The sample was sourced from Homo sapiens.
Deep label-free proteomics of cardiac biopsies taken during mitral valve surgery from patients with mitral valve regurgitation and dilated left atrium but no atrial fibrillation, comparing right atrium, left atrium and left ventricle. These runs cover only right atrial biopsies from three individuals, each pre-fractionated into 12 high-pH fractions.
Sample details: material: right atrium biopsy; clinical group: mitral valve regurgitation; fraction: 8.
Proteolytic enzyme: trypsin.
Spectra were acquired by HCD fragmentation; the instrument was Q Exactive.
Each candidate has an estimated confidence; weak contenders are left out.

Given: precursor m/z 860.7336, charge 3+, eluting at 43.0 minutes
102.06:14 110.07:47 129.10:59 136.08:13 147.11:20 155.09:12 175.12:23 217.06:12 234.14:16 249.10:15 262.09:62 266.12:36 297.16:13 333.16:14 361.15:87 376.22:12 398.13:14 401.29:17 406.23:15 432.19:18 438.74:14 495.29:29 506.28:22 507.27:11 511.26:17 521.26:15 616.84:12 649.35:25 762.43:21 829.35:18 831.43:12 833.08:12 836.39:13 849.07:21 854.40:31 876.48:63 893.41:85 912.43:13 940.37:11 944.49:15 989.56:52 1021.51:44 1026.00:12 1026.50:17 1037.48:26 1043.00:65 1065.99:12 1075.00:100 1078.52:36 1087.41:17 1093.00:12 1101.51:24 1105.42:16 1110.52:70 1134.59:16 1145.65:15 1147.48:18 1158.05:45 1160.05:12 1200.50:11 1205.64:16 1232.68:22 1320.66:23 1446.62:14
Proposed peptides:
1. M[Oxidation]NVAPAC[Carbamidomethyl]LPERDWAESTLM[Oxidation]TQK (90%)
Monoisotopic mass: 2579.1818 Da
Precursor error: -1.1 ppm
Explained intensity: 39%
Bonds covered: 6 of 21
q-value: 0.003
Species: Homo sapiens
Precursor neutral mass: 2579.179 Da
Ions assigned:
y1: 147.11
y3: 376.22
y14++: 854.40
y18++: 1075.00
y19++: 1110.52
y20++: 1160.05
b2: 262.09
b3: 361.15
b4: 432.19
y1-H2O: 129.10
y18-CH4SO++: 1043.00
y18-H2O++: 1065.99
y19-CH4SO++: 1078.52
y19-H2O++: 1101.51
b3-CH4SO: 297.16
a3: 333.16
imm. E: 102.06
Further peaks fit a co-eluting peptide: EGNDLYHEM[Oxidation]IESGVINLKDATSK [z=3] - y2 234.14, y4 406.23, y5 521.26, y6 649.35, y7 762.43, b7 829.35, y8 876.48, y9 989.56, b9 1105.42, y11 1145.65, y12 1232.68